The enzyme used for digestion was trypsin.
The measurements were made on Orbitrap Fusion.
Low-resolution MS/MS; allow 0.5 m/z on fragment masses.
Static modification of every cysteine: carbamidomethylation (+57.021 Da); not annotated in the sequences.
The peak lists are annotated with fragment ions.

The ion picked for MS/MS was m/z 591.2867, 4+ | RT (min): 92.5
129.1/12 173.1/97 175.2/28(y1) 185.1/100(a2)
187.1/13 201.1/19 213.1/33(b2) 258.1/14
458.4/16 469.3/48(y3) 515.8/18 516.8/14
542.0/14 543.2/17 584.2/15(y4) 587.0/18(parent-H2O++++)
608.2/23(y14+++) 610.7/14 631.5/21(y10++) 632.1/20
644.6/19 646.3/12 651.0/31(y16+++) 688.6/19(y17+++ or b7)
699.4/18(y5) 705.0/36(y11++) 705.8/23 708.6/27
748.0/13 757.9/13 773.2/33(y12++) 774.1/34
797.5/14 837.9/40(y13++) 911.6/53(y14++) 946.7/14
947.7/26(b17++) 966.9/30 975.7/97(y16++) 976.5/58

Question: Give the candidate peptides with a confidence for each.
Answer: IVSIGAFEHFGADRYDDFFR (confidence 99%)

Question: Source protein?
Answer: Mycolic acid synthase (mmaA2, I7G9W3), residues 139 to 158 (shared; other genes: 1).